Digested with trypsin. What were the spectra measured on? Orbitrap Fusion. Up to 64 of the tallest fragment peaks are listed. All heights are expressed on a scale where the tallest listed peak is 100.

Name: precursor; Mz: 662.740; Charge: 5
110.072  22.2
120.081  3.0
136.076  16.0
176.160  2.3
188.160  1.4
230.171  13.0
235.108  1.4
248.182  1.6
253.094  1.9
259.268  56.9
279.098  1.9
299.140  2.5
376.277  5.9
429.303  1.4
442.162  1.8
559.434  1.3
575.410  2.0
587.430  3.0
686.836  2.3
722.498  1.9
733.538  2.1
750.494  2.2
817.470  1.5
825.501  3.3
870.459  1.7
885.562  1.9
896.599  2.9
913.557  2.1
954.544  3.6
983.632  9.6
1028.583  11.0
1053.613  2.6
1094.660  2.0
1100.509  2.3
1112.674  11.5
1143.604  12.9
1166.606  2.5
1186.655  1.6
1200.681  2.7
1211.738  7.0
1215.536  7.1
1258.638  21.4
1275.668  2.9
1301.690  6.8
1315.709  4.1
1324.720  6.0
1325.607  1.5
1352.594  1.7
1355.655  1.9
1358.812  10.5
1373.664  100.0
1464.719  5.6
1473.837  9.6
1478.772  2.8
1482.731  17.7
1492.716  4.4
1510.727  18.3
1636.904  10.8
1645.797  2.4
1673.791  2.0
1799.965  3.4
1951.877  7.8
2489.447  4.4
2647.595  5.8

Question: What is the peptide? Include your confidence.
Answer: (+229.16)-K(+229.16)YYDDDDHYYDFVESYK(+229.16)K(+229.16)
Assignment confidence: 99%

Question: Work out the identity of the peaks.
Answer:
1373.664,b(7)
110.072,imm. H
1258.638,b(6)
1510.727,b(8)
1482.731,a(8)
136.076,imm. Y
230.171,intact tag
1143.604,b(5)
1112.674,y(5)
1028.583,b(4)
1636.904,y(9)
1358.812,y(7)
1473.837,y(8)
983.632,y(4)
1951.877,b(11)
1211.738,y(6)
376.277,y(1)
1492.716,b(8)-H2O
1799.965,y(10)
120.081,imm. F
587.430,b(1)
896.599,y(3)
1645.797,a(9)
750.494,b(2)
733.538,y(2)
913.557,b(3)
1673.791,b(9)
1094.660,y(5)-H2O
1355.655,b(7)-H2O
253.094,int(DH)
885.562,a(3)
279.098,int(YD)
722.498,a(2)
442.162,int(YYD)
559.434,a(1)